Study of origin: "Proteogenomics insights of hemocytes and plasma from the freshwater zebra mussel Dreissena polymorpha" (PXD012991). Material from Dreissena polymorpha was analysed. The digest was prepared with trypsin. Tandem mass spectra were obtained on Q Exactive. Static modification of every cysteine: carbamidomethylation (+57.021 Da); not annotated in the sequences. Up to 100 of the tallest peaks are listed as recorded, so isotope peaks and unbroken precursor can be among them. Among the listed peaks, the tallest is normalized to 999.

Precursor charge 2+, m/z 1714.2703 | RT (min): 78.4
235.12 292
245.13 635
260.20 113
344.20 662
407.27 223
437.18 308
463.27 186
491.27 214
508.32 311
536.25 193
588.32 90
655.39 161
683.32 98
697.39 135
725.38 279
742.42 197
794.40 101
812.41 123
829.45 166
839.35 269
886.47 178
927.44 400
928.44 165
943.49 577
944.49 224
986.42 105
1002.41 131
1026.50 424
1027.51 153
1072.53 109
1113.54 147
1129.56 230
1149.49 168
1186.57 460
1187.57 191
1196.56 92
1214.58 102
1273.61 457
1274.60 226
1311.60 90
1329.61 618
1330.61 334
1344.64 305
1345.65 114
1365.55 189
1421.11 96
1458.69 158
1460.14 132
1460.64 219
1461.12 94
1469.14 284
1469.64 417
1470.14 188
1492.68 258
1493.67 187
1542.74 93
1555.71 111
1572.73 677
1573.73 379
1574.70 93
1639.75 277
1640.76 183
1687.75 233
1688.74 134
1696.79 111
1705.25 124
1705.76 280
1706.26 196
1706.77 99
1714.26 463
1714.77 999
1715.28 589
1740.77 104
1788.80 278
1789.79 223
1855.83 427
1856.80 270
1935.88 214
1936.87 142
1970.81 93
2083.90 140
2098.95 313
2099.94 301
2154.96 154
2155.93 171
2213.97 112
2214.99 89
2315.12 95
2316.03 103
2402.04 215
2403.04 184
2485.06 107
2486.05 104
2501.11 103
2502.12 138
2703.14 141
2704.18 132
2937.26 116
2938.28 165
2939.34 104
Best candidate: PFVFPHSDVSTDYFTDNNASGGEGGSSFTFIK (more likely than not, 80%); else FPVFPHSDVSTDYFTDNNASGGEGGSSFTFIK (less likely, 20%)
Two adjacent residues could be the other way round.
Measured neutral mass: 3426.526 Da
Matched peaks (best match): y2 = 260.20, y3 = 407.27, y4 = 508.32, y5 = 655.39, y6 = 742.42, y7 = 829.45, y8 = 886.47, y9 = 943.49, y10 = 1072.53, y11 = 1129.56, y12 = 1186.57, y13 = 1273.61, y14 = 1344.64, y15 = 1458.69, y16 = 1572.73, y17 = 1687.75, y18 = 1788.80, y19 = 1935.88, y20 = 2098.95, y21 = 2213.97, y23 = 2402.04, y24 = 2501.11, y26 = 2703.14, y28 = 2937.26, y28^2 = 1469.14, b2 = 245.13, b3 = 344.20, b4 = 491.27, b5 = 588.32, b6 = 725.38, b7 = 812.41, b8 = 927.44, b9 = 1026.50, b10 = 1113.54, b11 = 1214.58, b12 = 1329.61, b13 = 1492.68, b14 = 1639.75, b15 = 1740.77, b16 = 1855.83, b18 = 2083.90, b19 = 2154.96, b23 = 2485.06, y16-NH3 = 1555.71, y22-NH3^2 = 1149.49, y28-H2O^2 = 1460.14, b7-H2O = 794.40, b11-H2O = 1196.56, b12-H2O = 1311.60, a4 = 463.27, a6 = 697.39, prec-H2O^2 = 1705.25, prec^2 = 1714.26, int. PH = 235.12, int. PHSD = 437.18, int. PHSDV = 536.25, b8 isotope = 928.44, y9 isotope = 944.49, b9 isotope = 1027.51, y12 isotope = 1187.57, y13 isotope = 1274.60, b12 isotope = 1330.61, y14 isotope = 1345.65, y28-H2O^2 isotope = 1460.64, y28^2 isotope = 1469.64, y28^2 2nd isotope = 1470.14, y16 isotope = 1573.73, b14 isotope = 1640.76, y17 isotope = 1688.74, prec-H2O^2 isotope = 1705.76, prec-H2O^2 2nd isotope = 1706.26, prec-H2O^2 3rd isotope = 1706.77, prec^2 isotope = 1714.77, prec^2 2nd isotope = 1715.28, y18 isotope = 1789.79, y19 isotope = 1936.87, y20 isotope = 2099.94, y21 isotope = 2214.99, y23 isotope = 2403.04, b23 isotope = 2486.05, y24 isotope = 2502.12, y28 isotope = 2938.28